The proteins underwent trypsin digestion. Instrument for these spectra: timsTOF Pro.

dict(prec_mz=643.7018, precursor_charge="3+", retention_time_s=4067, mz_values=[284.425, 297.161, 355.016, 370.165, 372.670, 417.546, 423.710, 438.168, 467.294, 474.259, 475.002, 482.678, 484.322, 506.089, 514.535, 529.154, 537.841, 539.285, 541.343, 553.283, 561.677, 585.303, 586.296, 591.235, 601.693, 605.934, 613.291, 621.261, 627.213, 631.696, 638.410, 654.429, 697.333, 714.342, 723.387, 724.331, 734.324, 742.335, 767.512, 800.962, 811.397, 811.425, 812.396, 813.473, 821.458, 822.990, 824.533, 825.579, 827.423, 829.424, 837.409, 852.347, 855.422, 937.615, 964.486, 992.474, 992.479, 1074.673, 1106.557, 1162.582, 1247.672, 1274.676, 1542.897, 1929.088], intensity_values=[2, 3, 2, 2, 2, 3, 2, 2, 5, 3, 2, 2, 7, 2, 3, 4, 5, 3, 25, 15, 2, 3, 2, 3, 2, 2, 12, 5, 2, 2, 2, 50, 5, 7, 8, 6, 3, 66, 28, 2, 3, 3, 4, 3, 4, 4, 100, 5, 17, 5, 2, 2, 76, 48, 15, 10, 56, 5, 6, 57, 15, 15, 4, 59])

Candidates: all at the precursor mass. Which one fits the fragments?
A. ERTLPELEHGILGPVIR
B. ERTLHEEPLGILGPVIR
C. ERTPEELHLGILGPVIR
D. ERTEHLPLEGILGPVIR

(C)
Matches (b and y ions) = 10 for A, 12 for B, 16 for C and 10 for D.

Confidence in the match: secure
Ions assigned: {"484.322": "y4", "541.343": "y5", "654.429": "y6", "767.512": "y7", "824.533": "y8", "937.615": "y9", "1074.673": "y10", "537.841": "y10²⁺", "1542.897": "y14", "613.291": "b5", "742.335": "b6", "855.422": "b7", "992.479": "b8", "553.283": "b9²⁺", "1162.582": "b10", "723.387": "b13²⁺", "467.294": "y4-NH3", "813.473": "y15-H2O²⁺", "724.331": "b6-H2O", "837.409": "b7-H2O", "714.342": "a6", "827.423": "a7", "964.486": "a8", "1929.088": "parent"}